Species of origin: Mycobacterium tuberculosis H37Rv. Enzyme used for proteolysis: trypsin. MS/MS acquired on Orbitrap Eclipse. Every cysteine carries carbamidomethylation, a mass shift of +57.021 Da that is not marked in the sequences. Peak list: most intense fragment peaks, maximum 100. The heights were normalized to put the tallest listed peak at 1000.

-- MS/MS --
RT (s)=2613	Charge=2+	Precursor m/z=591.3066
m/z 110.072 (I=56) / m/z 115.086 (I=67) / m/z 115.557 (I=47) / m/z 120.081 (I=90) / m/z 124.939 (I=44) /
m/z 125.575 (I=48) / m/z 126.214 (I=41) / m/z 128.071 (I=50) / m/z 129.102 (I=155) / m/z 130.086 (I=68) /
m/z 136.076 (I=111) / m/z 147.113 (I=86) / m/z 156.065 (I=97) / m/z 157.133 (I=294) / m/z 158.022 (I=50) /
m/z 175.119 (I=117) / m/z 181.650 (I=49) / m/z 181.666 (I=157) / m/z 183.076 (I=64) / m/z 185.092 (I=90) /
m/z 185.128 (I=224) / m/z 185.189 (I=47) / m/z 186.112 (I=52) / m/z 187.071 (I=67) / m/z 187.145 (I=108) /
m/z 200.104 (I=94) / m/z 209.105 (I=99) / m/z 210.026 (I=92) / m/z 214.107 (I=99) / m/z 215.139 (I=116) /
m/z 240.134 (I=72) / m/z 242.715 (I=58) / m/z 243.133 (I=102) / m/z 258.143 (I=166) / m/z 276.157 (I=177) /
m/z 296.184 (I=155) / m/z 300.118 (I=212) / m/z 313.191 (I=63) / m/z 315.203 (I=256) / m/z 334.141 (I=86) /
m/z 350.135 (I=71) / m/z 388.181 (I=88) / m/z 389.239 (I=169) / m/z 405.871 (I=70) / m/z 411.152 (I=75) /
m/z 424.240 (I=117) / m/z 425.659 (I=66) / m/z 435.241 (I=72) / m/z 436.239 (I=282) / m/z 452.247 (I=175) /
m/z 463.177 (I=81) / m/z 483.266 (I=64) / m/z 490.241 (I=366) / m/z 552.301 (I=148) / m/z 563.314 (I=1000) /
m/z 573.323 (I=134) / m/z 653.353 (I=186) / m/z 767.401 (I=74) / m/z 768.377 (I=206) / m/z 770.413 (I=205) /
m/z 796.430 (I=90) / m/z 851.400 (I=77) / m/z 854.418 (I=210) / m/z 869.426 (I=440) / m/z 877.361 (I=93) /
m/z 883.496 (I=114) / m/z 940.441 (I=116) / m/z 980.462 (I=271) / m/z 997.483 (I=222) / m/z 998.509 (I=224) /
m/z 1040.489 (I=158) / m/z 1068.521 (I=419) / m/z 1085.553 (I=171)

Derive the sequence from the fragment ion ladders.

Precursor record: m/z 591.3066 | charge 2+ | neutral mass 1180.599 Da.

Take water plus a proton (19.018) as the start and read the y series from the C-terminus:
y1 147.113: +128.095 = K
y2 276.157: +129.044 = E
y3 389.239: +113.082 = L/I
y4 552.301: +163.062 = Y
y5 653.353: +101.052 = T
y6 768.377: +115.024 = D
y7 869.426: +101.049 = T
y8 997.483: +128.057 = Q
y9 1068.521: +71.038 = A
MH+ minus the last y ion: 113.08 = L/I

b-ion series, N-terminus onward, starting at 1.007 (a proton):
b2 185.128: +184.121 = a mass that would fit A + L/I
b3 313.191: +128.063 = Q

The matched peptide reads IAQTDTYIEK and has a calculated mass of 1180.598 Da. Telling L from I takes more than these masses.

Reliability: 0.99
Ions assigned: {"y(7)+": 869.426, "y(9)+": 1068.521, "y(8)-H2O++": 490.241, "a(2)+": 157.133, "y(8)-NH3+": 980.462, "b(2)+": 185.128, "y(8)+": 997.483, "y(6)+": 768.377, "y(5)+": 653.353, "y(2)+": 276.157, "y(3)+": 389.239, "y(2)-H2O+": 258.143, "y(1)-H2O+": 129.102, "y(4)+": 552.301, "imm Y": 136.076, "y(1)+": 147.113, "y(1)-NH3+": 130.086, "b(3)+": 313.191}